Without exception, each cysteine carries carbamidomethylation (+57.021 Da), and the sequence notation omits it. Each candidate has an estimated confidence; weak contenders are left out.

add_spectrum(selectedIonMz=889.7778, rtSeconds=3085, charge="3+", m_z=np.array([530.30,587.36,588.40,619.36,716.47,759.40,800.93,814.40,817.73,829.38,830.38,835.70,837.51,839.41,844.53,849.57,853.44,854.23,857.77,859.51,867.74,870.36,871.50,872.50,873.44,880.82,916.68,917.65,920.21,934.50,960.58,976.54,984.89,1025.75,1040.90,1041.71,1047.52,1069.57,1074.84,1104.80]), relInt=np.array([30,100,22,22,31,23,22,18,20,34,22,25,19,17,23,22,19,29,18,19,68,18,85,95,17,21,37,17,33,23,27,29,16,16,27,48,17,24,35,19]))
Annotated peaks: y5 (530.30), y6 (587.36), y6 isotope (588.40), b6 (619.36), y7 (716.47), y8 (829.38), y8 isotope (830.38), y18++ (867.74), b19++ (920.21), b9 (934.50), y20++ (960.58), b20++ (976.54), y10 (1047.52), b22++ (1069.57), y22++ (1074.84)
Assignment: SADFVVESVGSEVGSLGFAIEGPSQAK - fairly high
PTMs: none
Calculated monoisotopic mass: 2666.3075 Da
Precursor error: +1.5 ppm
Cleavages seen: 9 of 26
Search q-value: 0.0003
Protein's organism: Equus caballus
Order taken from the database: S1-V5, S8-V9, G10-G17, F18-A19, P23-K27

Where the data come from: The specimen is from Equus caballus. The proteins were cleaved with trypsin. Acquired on Orbitrap Fusion. The fragment scans are low resolution (about ±0.5 m/z).